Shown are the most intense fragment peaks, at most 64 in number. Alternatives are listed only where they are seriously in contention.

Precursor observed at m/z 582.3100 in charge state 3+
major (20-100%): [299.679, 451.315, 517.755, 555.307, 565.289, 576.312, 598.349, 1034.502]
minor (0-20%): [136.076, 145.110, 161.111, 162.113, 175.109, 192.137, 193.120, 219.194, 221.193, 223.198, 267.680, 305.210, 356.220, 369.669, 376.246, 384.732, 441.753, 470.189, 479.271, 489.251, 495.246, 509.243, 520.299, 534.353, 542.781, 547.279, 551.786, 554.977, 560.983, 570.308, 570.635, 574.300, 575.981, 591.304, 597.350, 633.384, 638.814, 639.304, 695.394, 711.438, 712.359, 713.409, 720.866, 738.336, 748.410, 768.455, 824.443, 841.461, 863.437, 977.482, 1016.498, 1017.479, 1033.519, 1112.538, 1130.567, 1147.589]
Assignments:
| m/z | ion |
|---|---|
| 267.680 | y2-CH4SO++ |
| 299.679 | y2++ |
| 305.210 | intact tag |
| 356.220 | y3++ |
| 376.246 | b1 |
| 384.732 | y4++ |
| 441.753 | y5++ |
| 451.315 | y1 |
| 520.299 | b3 |
| 534.353 | y2-CH4SO |
| 560.983 | prec-CH4SO+++ |
| 576.312 | prec-H2O+++ |
| 598.349 | y2 |
| 633.384 | b4 |
| 711.438 | y3 |
| 748.410 | b5 |
| 768.455 | y4 |
| 863.437 | b6 |
| 977.482 | b7 |
| 1016.498 | b8-H2O |
| 1017.479 | b8-NH3 |
| 1034.502 | b8 |
| 1112.538 | y7 |
| 1130.567 | b9-NH3 |
| 1147.589 | b9 |
Ranking:
* [iTRAQ8plex]-AGSIDDNGLM[Oxidation]K[iTRAQ8plex] [90%]
Modified residues: an iTRAQ 8-plex tag on the N-terminus, oxidation on M10 and an iTRAQ 8-plex tag on K11
Explained intensity: 63%
Cleavages seen: 9 of 10
From protein: CRAL-TRIO domain-containing protein (PTTT1_LOCUS30838, A0A8J9X4X9)
Position in protein: 162-172
Neutral mass: 1743.908 Da
Order not fixed by the main ion series: G2-S3

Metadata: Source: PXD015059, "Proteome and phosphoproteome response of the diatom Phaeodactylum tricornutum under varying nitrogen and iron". Material from Phaeodactylum tricornutum was analysed. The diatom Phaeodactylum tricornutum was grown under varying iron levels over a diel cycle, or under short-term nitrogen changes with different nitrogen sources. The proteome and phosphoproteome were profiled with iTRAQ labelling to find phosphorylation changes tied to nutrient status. Trypsin digestion, iTRAQ 8-plex labelling, fractionation, IMAC phosphopeptide enrichment for phospho runs, LC-MS/MS on LTQ Orbitrap Velos or Velos Pro. Conditions of this sample: material: cells. Proteins were subjected to digestion with trypsin. Measurements were performed with LTQ Orbitrap Velos as the instrument.